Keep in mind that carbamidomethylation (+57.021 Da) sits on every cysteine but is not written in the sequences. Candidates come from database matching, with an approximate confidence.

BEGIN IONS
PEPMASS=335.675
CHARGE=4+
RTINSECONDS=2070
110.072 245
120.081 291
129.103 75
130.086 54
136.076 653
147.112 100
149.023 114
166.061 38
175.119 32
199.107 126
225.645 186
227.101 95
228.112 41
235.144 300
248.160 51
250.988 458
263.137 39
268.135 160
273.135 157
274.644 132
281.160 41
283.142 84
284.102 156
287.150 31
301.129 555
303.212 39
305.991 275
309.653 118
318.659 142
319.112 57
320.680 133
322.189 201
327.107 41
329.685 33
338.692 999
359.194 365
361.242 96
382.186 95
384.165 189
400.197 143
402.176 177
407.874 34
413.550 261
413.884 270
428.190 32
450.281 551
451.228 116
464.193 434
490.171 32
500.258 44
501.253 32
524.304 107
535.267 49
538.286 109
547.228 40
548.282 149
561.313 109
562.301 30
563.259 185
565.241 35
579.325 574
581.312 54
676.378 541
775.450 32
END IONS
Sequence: TYHYVPEFRK
Confidence: confident
Alternatives: none close
Elemental formula: C64H90N16O16
Calculated monoisotopic mass: 1338.6721 Da
From protein: Protein YIPF1 (YIPF1, Q9Y548)
Neutral mass: 1338.671 Da
Stretches of unproven order: none
Peaks accounted for:
- imm(H), 110.072
- imm(F), 120.081
- y1-H2O, 129.103
- y1-NH3, 130.086
- imm(Y), 136.076
- y1, 147.112
- PE-CO internal, 199.107
- y3++, 225.645
- PE internal, 227.101
- YV-CO internal, 235.144
- YV internal, 263.137
- YH-CO internal, 273.135
- y4-H2O++, 281.160
- YH internal, 301.129
- y2, 303.212
- y5-H2O++, 329.685
- y5++, 338.692
- y8+++, 359.194
- b3-H2O, 384.165
- HYV internal, 400.197
- b3, 402.176
- y9+++, 413.550
- y9+++ M+1, 413.884
- y3, 450.281
- YHY internal, 464.193
- y8++, 538.286
- b4-H2O, 547.228
- y4-H2O, 561.313
- y4-NH3, 562.301
- YHYV internal, 563.259
- b4, 565.241
- y4, 579.325
- y5, 676.378
- y6, 775.450

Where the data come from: This one is from Homo sapiens. The digesting enzyme was trypsin. Tandem mass spectra were obtained by HCD.